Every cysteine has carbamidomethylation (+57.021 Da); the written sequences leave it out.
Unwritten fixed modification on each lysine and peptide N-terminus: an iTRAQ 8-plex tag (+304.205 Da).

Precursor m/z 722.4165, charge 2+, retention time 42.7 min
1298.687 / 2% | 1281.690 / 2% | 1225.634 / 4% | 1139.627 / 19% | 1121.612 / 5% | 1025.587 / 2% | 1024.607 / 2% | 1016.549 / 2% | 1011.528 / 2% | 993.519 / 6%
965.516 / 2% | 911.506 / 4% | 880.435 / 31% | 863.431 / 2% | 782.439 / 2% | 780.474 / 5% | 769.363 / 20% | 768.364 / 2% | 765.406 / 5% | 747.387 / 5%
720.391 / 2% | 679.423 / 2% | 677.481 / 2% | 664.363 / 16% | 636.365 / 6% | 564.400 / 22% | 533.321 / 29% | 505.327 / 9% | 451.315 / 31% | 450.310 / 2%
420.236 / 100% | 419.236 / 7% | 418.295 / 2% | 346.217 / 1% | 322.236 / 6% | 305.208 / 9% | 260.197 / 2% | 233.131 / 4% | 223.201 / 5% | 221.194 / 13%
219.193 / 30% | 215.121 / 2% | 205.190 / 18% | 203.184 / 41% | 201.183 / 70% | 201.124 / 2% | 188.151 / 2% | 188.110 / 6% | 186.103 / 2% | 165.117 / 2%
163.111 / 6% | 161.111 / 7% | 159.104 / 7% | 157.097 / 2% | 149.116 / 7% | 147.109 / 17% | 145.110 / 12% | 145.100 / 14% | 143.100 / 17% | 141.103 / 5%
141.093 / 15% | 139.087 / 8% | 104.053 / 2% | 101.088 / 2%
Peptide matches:
1) DLMTDLK (0.99)
Modified residues: only the fixed ones
Calculated monoisotopic mass: 1442.8264 Da
Precursor error: -5.5 ppm
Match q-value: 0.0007
Species: Homo sapiens
Neutral mass: 1442.818 Da
Residues the ladder does not order: none
Ions assigned:
| m/z | ion |
|---|---|
| 104.053 | immonium M |
| 420.236 | b1+ |
| 451.315 | y1+ |
| 505.327 | a2+ |
| 533.321 | b2+ |
| 564.400 | y2+ |
| 636.365 | a3+ |
| 664.363 | b3+ |
| 679.423 | y3+ |
| 765.406 | b4+ |
| 780.474 | y4+ |
| 880.435 | b5+ |
| 911.506 | y5+ |
| 993.519 | b6+ |
| 1024.607 | y6+ |

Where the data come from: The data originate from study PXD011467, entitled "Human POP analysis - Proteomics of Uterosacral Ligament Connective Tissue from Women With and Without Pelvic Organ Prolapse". The sample analysed here came from Homo sapiens. Sample details: material: uterosacral ligament connective tissue. Digestion: trypsin. MS/MS acquired on Q Exactive.